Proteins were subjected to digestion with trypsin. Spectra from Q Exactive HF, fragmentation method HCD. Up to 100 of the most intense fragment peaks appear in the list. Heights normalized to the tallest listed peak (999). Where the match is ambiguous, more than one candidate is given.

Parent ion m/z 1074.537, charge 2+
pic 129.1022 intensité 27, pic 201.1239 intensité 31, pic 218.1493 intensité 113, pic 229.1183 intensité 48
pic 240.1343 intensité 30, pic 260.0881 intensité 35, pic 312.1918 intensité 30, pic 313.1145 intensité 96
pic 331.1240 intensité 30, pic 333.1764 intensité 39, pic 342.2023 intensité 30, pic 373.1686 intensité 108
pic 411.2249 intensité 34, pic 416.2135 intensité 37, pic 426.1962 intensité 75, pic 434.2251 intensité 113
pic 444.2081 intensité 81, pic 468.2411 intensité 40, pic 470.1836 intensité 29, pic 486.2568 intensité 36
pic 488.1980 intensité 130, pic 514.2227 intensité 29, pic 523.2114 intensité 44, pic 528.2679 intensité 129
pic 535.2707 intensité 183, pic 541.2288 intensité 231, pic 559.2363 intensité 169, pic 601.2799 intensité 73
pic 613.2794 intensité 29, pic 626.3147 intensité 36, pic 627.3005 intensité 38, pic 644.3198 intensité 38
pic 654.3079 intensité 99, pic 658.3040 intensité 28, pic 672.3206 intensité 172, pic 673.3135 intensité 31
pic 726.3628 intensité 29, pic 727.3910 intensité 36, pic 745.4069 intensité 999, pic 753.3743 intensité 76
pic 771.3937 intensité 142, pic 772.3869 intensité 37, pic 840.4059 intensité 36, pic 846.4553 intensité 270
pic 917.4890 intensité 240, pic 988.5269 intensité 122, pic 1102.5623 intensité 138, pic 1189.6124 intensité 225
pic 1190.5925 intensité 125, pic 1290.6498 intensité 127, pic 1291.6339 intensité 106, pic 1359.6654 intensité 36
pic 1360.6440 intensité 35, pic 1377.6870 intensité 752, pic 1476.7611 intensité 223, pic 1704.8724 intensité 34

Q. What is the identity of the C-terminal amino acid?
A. Lysine, i.e. K.

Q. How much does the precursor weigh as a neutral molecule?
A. The expression (m/z − 1.00728) × 2 evaluates to 2147.059 Da.

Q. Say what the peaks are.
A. {"218.1493": "y2", "333.1764": "y3", "434.2251": "y4", "535.2707": "y5", "745.4069": "y7", "846.4553": "y8", "917.4890": "y9", "988.5269": "y10", "1102.5623": "y11", "1189.6124": "y12", "1290.6498": "y13", "1377.6870": "y14", "1476.7611": "y15", "1704.8724": "y17", "331.1240": "b4", "444.2081": "b5", "559.2363": "b6", "672.3206": "b7", "771.3937": "b8", "129.1022": "y1-H2O", "201.1239": "y2-NH3", "416.2135": "y4-H2O", "727.3910": "y7-H2O", "1359.6654": "y14-H2O", "1360.6440": "y14-NH3", "313.1145": "b4-H2O", "426.1962": "b5-H2O", "541.2288": "b6-H2O", "654.3079": "b7-H2O", "753.3743": "b8-H2O", "840.4059": "b9-H2O", "644.3198": "a7", "229.1183": "internal LD", "260.0881": "internal DGS", "312.1918": "internal TPL", "342.2023": "internal LDL", "373.1686": "internal DGSL", "528.2679": "internal PLTTD"}

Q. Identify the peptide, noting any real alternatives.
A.
  ADGSLDLVSTSNAATPLTTDAK | 99%

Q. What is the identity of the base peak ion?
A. Peak at m/z 745.4069, assigned y7: the last 7 residues (PLTTDAK), charge 1+.